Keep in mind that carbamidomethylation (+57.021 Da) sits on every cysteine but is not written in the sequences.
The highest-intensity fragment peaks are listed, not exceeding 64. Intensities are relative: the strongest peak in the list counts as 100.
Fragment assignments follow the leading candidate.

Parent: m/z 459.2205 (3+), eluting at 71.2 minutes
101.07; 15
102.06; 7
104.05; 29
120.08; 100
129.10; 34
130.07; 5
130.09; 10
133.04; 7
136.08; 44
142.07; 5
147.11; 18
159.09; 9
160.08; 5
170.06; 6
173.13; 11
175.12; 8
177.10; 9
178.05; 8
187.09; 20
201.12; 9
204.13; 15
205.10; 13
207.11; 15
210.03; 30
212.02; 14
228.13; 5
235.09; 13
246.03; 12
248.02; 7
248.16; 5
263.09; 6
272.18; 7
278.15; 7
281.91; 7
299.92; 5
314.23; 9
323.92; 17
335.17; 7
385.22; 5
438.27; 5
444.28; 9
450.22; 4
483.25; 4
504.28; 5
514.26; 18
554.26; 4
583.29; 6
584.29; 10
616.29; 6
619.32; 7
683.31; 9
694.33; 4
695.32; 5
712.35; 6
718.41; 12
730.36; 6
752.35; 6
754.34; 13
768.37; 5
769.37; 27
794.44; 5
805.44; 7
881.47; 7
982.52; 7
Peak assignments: y1 +K (147.11) | y3 +KY (438.27) | y7 (794.44) | y8 +S (881.47) | y9 +T (982.52) | b2 +MM (263.09) | y1-H2O (129.10) | y1-NH3 (130.09) | y9-NH3^2+ (483.25) | a2 (235.09) | immonium E (102.06) | immonium M (104.05) | immonium Y (136.08)
Putative peptide: MMMTSGEAVKYK, 99%
Formula: C58H98N14O18S3; Monoisotopic mass: 1374.6346 Da; Matched intensity: 25%; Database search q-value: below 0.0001; Precursor neutral mass: 1374.640 Da; Residues whose order the peaks leave open: G6-V9, K10-Y11

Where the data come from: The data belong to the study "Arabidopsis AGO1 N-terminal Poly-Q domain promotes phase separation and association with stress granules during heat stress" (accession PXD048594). Species of origin: Arabidopsis thaliana. The sample: material: seedlings, GFP immunoprecipitate. Digestion was done with trypsin. These spectra were measured on Q Exactive Plus.